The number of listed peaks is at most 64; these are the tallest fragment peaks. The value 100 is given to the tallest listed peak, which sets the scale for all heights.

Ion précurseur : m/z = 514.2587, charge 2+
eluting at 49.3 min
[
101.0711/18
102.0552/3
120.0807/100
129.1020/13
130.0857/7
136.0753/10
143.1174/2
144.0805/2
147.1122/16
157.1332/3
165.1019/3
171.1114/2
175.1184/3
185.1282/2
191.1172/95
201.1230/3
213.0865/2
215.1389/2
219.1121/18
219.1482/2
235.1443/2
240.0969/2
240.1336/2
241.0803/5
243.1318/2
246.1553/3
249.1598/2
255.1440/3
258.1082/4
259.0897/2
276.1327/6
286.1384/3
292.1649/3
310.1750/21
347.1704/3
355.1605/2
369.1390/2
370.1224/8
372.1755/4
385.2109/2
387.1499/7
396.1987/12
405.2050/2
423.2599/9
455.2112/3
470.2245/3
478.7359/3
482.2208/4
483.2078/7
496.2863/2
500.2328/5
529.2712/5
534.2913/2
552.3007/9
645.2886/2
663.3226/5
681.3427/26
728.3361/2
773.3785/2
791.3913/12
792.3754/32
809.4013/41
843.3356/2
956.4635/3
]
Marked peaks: 147.11: y1 +K | 310.18: y2 +Y | 423.26: y3 +L | 552.30: y4 +E | 681.34: y5 +E | 809.40: y6 +Q | 405.21: y6++ | 956.46: y7 +F | 478.74: y7++ | 219.11: b2 +AF | 347.17: b3 +Q | 129.10: y1-H2O | 130.09: y1-NH3 | 292.16: y2-H2O | 534.29: y4-H2O | 791.39: y6-H2O | 792.38: y6-NH3 | 396.20: y6-H2O++ | 470.22: y7-NH3++ | 191.12: a2 | 215.14: internal EL-CO | 240.10: internal QE-H2O | 241.08: internal EE-H2O | 243.13: internal EL | 258.11: internal QE | 259.09: internal EE | 276.13: internal FQ | 369.14: internal QEE-H2O | 372.18: internal EEL | 387.15: internal QEE | 500.23: internal QEEL | 101.07: Q immonium | 102.06: E immonium | 120.08: F immonium | 136.08: Y immonium
Rank 1: AFQEELYK
Confidence in the match: 99%
Other candidates: -
Modifications: none | Elemental formula: C48H70N10O15 | Calculated mass: 1026.5022 Da | Precursor mass error: +0.6 ppm | Matched intensity: 86% | Cleavages seen: 7 of 7

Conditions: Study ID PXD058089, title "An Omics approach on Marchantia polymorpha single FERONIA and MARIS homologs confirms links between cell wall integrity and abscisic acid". Sample species: Marchantia polymorpha. Recorded for this sample: run type: fraction series; material: thallus with rhizoids; pooled conditions: Tak-1, Tak-2, Mpfer-1, Mpmri-1; extract: strong cation exchange fractionation; fraction: SCX fraction 5. Protease for the digest: trypsin. Spectra from Q Exactive Plus, fragmentation method HCD.